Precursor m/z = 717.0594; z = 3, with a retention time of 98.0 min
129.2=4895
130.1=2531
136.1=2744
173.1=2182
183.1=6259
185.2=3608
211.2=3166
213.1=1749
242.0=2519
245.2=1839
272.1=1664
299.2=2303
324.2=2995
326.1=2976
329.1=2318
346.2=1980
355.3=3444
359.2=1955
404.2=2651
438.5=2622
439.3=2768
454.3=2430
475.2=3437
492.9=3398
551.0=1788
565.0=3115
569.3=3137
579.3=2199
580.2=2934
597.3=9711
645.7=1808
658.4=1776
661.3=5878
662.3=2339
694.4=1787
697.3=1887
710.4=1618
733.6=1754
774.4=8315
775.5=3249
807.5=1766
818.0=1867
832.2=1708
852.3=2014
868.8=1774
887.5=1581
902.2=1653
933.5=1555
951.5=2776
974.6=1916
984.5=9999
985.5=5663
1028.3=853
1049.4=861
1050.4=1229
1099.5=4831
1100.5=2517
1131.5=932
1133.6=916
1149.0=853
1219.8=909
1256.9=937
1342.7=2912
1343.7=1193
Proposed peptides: {"QLIQNPLSGVDPIIWEQAK": "almost certain"}
PTMs: none; Calculated mass: 2148.1579 Da; Precursor error: -0.7 ppm; Bond coverage: 12 of 18; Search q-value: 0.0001
Fragment assignments: 129.2 [y1-H2O]; 346.2 [y3]; 355.3 [b3]; 475.2 [y4]; 492.9 [y8++]; 569.3 [a5]; 579.3 [b5-H2O]; 580.2 [b5-NH3]; 597.3 [b5]; 661.3 [y5]; 662.3 [y5 M+1]; 694.4 [b6]; 774.4 [y6]; 775.5 [y6 M+1]; 807.5 [b7]; 887.5 [y7]; 951.5 [b9]; 984.5 [y8]; 985.5 [y8 M+1]; 1050.4 [b10]; 1099.5 [y9]; 1100.5 [y9 M+1]; 1342.7 [y12]; 1343.7 [y12 M+1]

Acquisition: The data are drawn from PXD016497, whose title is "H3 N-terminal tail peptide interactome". The sample was taken from Xenopus laevis. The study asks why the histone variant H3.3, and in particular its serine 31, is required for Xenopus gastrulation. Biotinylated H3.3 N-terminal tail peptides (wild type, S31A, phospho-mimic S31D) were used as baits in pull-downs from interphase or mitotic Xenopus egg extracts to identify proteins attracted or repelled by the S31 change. Experimental condition: material: egg extract; extract: biotinylated H3.3 N-terminal tail peptide pull-down, streptavidin beads. Digestion of the proteins employed trypsin. Fragmentation: HCD; instrument: Orbitrap Fusion. Fragment masses are of low resolution, good to about 0.5 m/z.